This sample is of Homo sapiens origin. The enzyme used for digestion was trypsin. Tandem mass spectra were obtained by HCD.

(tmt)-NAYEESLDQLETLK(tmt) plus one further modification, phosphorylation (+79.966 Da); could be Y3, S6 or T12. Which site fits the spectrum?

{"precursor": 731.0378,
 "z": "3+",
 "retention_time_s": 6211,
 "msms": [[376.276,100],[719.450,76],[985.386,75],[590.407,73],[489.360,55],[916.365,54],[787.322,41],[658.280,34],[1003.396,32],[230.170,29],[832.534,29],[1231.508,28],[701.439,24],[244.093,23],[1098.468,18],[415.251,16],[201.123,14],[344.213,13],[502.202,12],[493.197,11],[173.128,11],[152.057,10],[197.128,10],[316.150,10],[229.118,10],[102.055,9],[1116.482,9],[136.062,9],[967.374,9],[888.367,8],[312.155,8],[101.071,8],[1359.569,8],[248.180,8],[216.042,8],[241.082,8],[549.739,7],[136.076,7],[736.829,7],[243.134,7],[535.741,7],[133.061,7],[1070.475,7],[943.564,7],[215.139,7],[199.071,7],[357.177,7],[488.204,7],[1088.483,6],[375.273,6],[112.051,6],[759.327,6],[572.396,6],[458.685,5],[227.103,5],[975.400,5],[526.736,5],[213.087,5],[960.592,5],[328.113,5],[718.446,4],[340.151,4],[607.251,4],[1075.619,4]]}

It is Y3, and not S6, that fits b3 at 658.280, b4 at 787.322 and b5 at 916.365. The observation of y3 at 590.407, y4 at 719.450 and b5 at 916.365 is consistent with Y3 and inconsistent with T12. The site is Y3, and the peptide is written (tmt)-NAY(ph)EESLDQLETLK(tmt).

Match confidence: near certain, 99%
Assignments:
m/z 101.071: imm(Q)
m/z 102.055: imm(E)
m/z 136.076: imm(Y)
m/z 173.128: int(SL-CO)
m/z 197.128: int(TL-H2O)
m/z 201.123: int(SL)
m/z 215.139: int(TL)
m/z 216.042: imm(Y(ph))
m/z 229.118: int(LD)
m/z 230.170: cleaved tag
m/z 243.134: int(LE)
m/z 244.093: int(DQ)
m/z 316.150: int(SLD)
m/z 344.213: b1
m/z 357.177: int(LDQ)
m/z 376.276: y1
m/z 415.251: b2
m/z 489.360: y2
m/z 572.396: y3-H2O
m/z 590.407: y3
m/z 658.280: b3
m/z 701.439: y4-H2O
m/z 719.450: y4
m/z 759.327: a4
m/z 787.322: b4
m/z 832.534: y5
m/z 888.367: a5
m/z 916.365: b5
m/z 943.564: y6-NH3
m/z 960.592: y6
m/z 975.400: a6
m/z 985.386: b6-H2O
m/z 1003.396: b6
m/z 1075.619: y7
m/z 1088.483: a7
m/z 1098.468: b7-H2O
m/z 1116.482: b7
m/z 1231.508: b8
m/z 1359.569: b9